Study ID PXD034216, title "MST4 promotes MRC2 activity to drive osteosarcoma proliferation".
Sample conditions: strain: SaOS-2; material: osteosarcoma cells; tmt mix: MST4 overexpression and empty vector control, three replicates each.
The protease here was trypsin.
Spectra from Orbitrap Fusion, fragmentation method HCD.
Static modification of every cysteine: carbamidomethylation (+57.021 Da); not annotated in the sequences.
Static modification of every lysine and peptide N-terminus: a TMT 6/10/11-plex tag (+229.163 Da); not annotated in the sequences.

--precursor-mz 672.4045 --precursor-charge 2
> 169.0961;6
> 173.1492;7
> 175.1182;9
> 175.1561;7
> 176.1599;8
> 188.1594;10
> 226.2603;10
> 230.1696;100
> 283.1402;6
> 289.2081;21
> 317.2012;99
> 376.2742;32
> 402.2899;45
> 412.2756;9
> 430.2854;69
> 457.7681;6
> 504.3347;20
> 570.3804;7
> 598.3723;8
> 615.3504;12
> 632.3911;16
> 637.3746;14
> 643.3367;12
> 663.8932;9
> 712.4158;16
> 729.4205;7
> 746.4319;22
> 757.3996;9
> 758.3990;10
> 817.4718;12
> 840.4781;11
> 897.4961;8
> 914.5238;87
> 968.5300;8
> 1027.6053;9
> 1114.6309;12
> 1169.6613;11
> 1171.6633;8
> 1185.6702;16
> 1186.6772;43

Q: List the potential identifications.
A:
1. SLPANQQK, 99%

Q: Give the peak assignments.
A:
376.27: y1 +K
504.33: y2 +Q
632.39: y3 +Q
746.43: y4 +N
817.47: y5 +A
914.52: y6 +P
457.77: y6^2
1027.61: y7 +L
317.20: b1 +S
430.29: b2 +L
598.37: b4 +PA
712.42: b5 +N
840.48: b6 +Q
968.53: b7 +Q
897.50: y6-NH3
412.28: b2-H2O
289.21: a1
402.29: a2
570.38: a4
663.89: precursor-NH3^2
169.10: internal-PA
283.14: internal-PAN
230.17: tag ion

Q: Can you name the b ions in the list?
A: b1, b2, b4, b5, b6 and b7.

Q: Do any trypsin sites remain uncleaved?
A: The peptide contains none.

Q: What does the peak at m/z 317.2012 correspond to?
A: m/z: 317.2012 | Ion: b1 | Description: the first residue (S), charge 1+

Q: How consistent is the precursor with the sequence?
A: Using the theoretical m/z of 672.4060, one obtains an error of -2.2 ppm.